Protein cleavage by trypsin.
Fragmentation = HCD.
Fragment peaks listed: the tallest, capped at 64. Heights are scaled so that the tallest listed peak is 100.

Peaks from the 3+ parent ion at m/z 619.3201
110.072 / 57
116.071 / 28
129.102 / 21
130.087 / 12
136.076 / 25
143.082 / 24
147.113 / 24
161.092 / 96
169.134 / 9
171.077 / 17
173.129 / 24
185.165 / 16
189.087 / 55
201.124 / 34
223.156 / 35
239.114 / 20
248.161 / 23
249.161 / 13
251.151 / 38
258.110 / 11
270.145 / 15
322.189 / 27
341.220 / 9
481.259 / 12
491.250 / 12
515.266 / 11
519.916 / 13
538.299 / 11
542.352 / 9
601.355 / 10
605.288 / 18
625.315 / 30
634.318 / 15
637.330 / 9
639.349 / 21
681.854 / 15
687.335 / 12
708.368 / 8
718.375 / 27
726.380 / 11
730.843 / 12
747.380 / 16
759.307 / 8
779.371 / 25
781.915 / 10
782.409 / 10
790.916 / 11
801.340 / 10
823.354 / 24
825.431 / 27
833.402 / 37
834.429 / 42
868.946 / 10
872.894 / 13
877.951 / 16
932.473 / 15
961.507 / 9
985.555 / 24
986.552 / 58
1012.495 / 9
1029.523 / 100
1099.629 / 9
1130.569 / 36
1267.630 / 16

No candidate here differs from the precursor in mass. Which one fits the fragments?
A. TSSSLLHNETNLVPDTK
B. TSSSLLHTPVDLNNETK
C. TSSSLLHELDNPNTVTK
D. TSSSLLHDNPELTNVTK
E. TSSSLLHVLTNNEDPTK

Result: B, TSSSLLHTPVDLNNETK.

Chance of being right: 0.99
Fragment ions: 110.072 is immonium H | 116.071 is y2-17^2+ | 129.102 is y1-18 | 130.087 is y1-17 | 147.113 is y1 | 161.092 is a2 | 171.077 is b2-18 | 173.129 is internal SL-28 | 189.087 is b2 | 201.124 is internal SL | 223.156 is internal LH-28 | 239.114 is internal HT | 248.161 is y2 | 251.151 is internal LH | 258.110 is b3-18 | 491.250 is y4 | 515.266 is y9^2+ | 605.288 is y5 | 625.315 is y11-18^2+ | 634.318 is y11^2+ | 681.854 is y12-18^2+ | 708.368 is b7-18 | 718.375 is y6 | 726.380 is b7 | 781.915 is y14-18^2+ | 782.409 is y14-17^2+ | 790.916 is y14^2+ | 825.431 is y15-18^2+ | 833.402 is y7 | 834.429 is y15^2+ | 868.946 is y16-18^2+ | 877.951 is y16^2+ | 932.473 is y8 | 1012.495 is y9-17 | 1029.523 is y9 | 1130.569 is y10 | 1267.630 is y11